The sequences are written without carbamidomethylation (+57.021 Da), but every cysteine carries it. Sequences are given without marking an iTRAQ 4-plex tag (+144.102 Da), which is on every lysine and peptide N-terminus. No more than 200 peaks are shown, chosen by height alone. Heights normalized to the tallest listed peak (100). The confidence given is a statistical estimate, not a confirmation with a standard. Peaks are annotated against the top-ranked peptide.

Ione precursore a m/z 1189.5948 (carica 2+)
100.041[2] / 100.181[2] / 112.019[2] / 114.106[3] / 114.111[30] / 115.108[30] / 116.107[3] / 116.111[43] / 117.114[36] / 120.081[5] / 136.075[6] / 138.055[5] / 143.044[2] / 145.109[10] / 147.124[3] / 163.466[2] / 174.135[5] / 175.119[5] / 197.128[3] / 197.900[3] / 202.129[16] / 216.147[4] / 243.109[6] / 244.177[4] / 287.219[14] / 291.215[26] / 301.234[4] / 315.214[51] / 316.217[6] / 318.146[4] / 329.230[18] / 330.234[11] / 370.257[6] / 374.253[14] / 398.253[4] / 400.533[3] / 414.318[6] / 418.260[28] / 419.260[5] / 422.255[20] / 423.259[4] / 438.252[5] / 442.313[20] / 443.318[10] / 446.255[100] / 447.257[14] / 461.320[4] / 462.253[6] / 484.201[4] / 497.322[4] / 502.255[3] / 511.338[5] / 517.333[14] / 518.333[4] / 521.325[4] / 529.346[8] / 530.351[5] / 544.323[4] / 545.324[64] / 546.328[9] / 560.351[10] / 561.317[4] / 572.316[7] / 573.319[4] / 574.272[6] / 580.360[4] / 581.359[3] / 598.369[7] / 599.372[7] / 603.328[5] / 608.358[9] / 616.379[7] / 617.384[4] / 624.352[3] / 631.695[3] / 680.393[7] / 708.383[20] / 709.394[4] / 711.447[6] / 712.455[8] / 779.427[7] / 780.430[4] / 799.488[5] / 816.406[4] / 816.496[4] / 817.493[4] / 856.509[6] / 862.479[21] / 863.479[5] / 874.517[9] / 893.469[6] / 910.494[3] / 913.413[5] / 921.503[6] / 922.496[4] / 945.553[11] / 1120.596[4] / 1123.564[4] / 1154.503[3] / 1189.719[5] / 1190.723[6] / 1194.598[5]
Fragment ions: 291.215 [y1], 422.255 [y2], 521.325 [y3], 608.358 [y4], 202.129 [b1], 315.214 [b2], 446.255 [b3], 545.324 [b4], 708.383 [b5], 779.427 [b6], 893.469 [b7], 1120.596 [b9], 921.503 [y7-CH4SO], 1123.564 [y9-CH4SO], 1194.598 [y10-CH4SO], 174.135 [a1], 287.219 [a2], 418.260 [a3], 517.333 [a4], 680.393 [a5], 243.109 [NQ internal], 318.146 [MVS internal], 136.075 [imm Y], 145.109 [cleaved tag], 114.106 [reporter ion], 114.111 [reporter ion], 115.108 [reporter ion], 116.107 [reporter ion], 116.111 [reporter ion], 117.114 [reporter ion], 316.217 [b2 isotope], 419.260 [a3 isotope], 423.259 [y2 isotope], 447.257 [b3 isotope], 518.333 [a4 isotope], 546.328 [b4 isotope], 780.430 [b6 isotope]
Likeliest peptide: GLMVYANQVASDM[Oxidation]MVSVMK
Certainty: 0.50
Could also be: GLMVYANQVASDMM[Oxidation]VSVMK, probability 0.50
The site of the modification is ambiguous.
Measured neutral mass: 2377.175 Da

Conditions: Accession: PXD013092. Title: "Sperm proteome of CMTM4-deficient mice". Species of origin: Mus musculus. Sample conditions: material: sperm; itraq mix: Cmtm4 knockout and wild type. Protein digestion was performed with trypsin. These spectra were measured on Q Exactive.